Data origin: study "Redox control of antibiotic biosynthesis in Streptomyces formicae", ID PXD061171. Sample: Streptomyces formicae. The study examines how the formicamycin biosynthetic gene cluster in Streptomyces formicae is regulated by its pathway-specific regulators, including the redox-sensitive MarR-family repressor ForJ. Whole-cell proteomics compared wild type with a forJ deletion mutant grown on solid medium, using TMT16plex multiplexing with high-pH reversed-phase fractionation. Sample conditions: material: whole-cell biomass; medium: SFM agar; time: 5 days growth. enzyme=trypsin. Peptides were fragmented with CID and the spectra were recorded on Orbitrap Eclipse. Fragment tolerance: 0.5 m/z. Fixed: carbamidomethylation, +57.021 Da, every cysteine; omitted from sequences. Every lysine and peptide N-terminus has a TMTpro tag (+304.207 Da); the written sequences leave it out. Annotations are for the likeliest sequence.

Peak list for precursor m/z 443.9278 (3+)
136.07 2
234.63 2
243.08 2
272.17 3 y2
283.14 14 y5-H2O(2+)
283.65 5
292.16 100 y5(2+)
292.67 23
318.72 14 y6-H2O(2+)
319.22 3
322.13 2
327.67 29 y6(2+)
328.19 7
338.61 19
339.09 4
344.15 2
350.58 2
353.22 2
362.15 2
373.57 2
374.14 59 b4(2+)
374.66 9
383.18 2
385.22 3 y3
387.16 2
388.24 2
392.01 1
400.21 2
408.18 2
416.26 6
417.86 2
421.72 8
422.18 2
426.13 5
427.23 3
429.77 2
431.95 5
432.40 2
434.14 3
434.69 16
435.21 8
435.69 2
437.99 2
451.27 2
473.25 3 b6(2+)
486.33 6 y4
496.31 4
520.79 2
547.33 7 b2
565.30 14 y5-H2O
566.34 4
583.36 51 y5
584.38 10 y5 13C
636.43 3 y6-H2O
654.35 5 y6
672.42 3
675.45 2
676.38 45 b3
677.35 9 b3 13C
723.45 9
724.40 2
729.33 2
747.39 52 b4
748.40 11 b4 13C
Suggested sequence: ELEAPTLPR (0.99)
Calculated monoisotopic mass: 1328.7625 Da
Mass error: -0.7 ppm
Precursor neutral mass: 1328.762 Da
Residues the ladder does not order: E1-L2, P8-R9